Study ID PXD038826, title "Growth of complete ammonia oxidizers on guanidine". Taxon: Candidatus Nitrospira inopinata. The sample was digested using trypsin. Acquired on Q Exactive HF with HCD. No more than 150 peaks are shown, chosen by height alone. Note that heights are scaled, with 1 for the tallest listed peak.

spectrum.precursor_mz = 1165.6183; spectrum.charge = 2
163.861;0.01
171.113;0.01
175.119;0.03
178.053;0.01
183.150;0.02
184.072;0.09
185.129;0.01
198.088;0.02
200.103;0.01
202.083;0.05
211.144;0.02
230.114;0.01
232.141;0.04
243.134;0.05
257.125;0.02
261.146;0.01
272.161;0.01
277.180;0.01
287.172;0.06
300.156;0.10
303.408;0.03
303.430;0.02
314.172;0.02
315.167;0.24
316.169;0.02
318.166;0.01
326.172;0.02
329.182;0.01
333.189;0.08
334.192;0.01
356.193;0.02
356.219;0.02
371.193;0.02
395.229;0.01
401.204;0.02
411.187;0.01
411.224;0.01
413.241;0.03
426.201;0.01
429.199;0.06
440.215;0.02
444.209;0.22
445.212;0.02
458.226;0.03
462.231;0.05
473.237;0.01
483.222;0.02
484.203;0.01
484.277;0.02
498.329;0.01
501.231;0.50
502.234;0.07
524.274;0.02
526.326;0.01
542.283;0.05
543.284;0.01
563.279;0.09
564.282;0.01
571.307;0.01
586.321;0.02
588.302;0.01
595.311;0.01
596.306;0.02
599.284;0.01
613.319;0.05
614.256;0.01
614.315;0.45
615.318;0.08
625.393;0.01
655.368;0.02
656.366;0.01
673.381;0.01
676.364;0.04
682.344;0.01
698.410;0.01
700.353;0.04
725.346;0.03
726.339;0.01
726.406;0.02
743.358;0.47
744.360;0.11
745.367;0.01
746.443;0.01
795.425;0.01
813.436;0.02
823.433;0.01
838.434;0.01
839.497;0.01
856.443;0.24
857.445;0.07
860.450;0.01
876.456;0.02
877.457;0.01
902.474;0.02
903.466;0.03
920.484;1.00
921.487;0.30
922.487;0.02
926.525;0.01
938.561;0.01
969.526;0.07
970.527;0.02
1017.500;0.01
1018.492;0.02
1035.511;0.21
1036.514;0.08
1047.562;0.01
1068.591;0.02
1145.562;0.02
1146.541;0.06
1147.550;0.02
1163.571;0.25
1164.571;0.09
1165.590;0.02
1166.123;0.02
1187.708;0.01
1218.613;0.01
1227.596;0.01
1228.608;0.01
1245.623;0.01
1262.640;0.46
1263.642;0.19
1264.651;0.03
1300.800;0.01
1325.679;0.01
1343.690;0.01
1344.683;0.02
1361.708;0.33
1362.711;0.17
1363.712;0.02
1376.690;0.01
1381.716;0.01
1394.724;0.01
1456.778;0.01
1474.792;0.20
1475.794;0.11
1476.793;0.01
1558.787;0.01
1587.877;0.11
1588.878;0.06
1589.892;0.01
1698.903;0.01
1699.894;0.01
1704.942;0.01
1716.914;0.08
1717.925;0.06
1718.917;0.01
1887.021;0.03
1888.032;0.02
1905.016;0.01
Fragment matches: 175.12 (y1) | 232.14 (y2) | 333.19 (y3) | 462.23 (y4) | 563.28 (y5) | 676.36 (y6) | 823.43 (y7) | 920.48 (y8) | 1035.51 (y9) | 1163.57 (y10) | 1262.64 (y11) | 1361.71 (y12) | 1474.79 (y13) | 1587.88 (y14) | 1716.91 (y15) | 1887.02 (y17) | 202.08 (b2) | 315.17 (b3) | 444.21 (b4) | 501.23 (b5) | 614.32 (b6) | 743.36 (b7) | 856.44 (b8) | 969.53 (b9) | 1068.59 (b10) | 902.47 (y8-H2O) | 903.47 (y8-NH3) | 1017.50 (y9-H2O) | 1018.49 (y9-NH3) | 1145.56 (y10-H2O) | 1146.54 (y10-NH3) | 1245.62 (y11-NH3) | 1343.69 (y12-H2O) | 1344.68 (y12-NH3) | 1456.78 (y13-H2O) | 1698.90 (y15-H2O) | 1699.89 (y15-NH3) | 184.07 (b2-H2O) | 426.20 (b4-H2O) | 483.22 (b5-H2O) | 596.31 (b6-H2O) | 725.35 (b7-H2O) | 838.43 (b8-H2O) | 287.17 (a3) | 473.24 (a5) | 586.32 (a6) | 171.11 (int. GL) | 185.13 (int. AL) | 243.13 (int. LE) | 300.16 (int. LEG) | 314.17 (int. ALE) | 356.22 (int. LEL) | 371.19 (int. ALEG) | 413.24 (int. LEGL) | 429.20 (int. EGLE) | 440.22 (int. VQDP) | 588.30 (int. PFLTE) | 316.17 (b3 isotope) | 334.19 (y3 isotope) | 445.21 (b4 isotope) | 502.23 (b5 isotope) | 564.28 (y5 isotope) | 615.32 (b6 isotope) | 744.36 (b7 isotope) | 745.37 (b7 2nd isotope) | 857.45 (b8 isotope) | 921.49 (y8 isotope) | 922.49 (y8 2nd isotope) | 970.53 (b9 isotope) | 1036.51 (y9 isotope) | 1147.55 (y10-NH3 isotope) | 1164.57 (y10 isotope) | 1263.64 (y11 isotope) | 1264.65 (y11 2nd isotope) | 1362.71 (y12 isotope) | 1363.71 (y12 2nd isotope) | 1475.79 (y13 isotope) | 1476.79 (y13 2nd isotope) | 1588.88 (y14 isotope) | 1589.89 (y14 2nd isotope) | 1717.93 (y15 isotope) | 1718.92 (y15 2nd isotope) | 1888.03 (y17 isotope)
Rank 1: [Carbamyl]-SALEGLELLVVQDPFLTETGR
Confidence in the match: good
Theoretical neutral mass: 2329.2165 Da; Precursor error: +2.4 ppm; Intensity explained: 89%; Cleavages seen: 19 of 20; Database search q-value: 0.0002; Order not shown by the fragments: S1-A2